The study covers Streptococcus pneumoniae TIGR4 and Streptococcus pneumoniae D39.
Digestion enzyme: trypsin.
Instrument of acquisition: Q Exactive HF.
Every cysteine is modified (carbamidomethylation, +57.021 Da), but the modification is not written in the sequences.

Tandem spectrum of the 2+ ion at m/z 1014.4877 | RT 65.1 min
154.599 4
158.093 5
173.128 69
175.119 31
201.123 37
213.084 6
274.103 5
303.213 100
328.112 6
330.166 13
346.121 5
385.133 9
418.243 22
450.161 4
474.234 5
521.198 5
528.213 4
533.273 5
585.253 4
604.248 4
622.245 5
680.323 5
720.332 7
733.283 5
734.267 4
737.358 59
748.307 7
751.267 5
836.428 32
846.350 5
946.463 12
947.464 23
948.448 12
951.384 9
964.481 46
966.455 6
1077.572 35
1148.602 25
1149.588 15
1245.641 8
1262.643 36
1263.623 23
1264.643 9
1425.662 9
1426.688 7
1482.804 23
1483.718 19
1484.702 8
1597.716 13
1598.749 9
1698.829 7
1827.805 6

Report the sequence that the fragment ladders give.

At charge 2+, a precursor m/z of 1014.4877 gives a neutral mass of 2026.961 Da.

y series (read from the C-terminus; start 19.018, water plus a proton):
y1 175.119: +156.101 = R
y2 303.213: +128.094 = K
y3 418.243: +115.030 = D
y4 533.273: +115.030 = D
y5 680.323: +147.050 = F
y6 737.358: +57.035 = G
y7 836.428: +99.070 = V
y8 964.481: +128.053 = Q
y9 1077.572: +113.091 = L/I
y10 1148.602: +71.030 = A
y11 1262.643: +114.041 = N
Last y ion to MH+: 765.33 = unidentified residues

b series, N-terminal end first, starting from the mass of a proton (1.007):
b2 201.123: +200.116 = maybe L/I + S, or T + V; order not shown
b3 330.166: +129.043 = E

Given the precursor mass, the b ion at 330.166 and the y ion at 1262.643 break bonds that are 436.17 apart: unidentified residues

So far the sequence reads [gap 200.116]E[gap 436.17]NALQVGFDDKR, with masses in place of the unread parts. L stands for leucine or isoleucine, which have the same mass.

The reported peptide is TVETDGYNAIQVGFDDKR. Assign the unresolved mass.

200.116: TV, 200.116 by calculation
436.17: TDGY, 436.159 by calculation
Peptide mass: 2026.960 Da (calculated).

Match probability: 99%
Fragment matches: 158.093 = y1-NH3; 173.128 = a2; 175.119 = y1; 201.123 = b2; 274.103 = internal TDG; 303.213 = y2; 330.166 = b3; 418.243 = y3; 450.161 = internal DGYN; 533.273 = y4; 585.253 = b6-H2O; 680.323 = y5; 720.332 = y6-NH3; 737.358 = y6; 748.307 = b7-H2O; 836.428 = y7; 946.463 = y8-H2O; 947.464 = y8-NH3; 964.481 = y8; 1077.572 = y9; 1148.602 = y10; 1245.641 = y11-NH3; 1262.643 = y11; 1698.829 = y15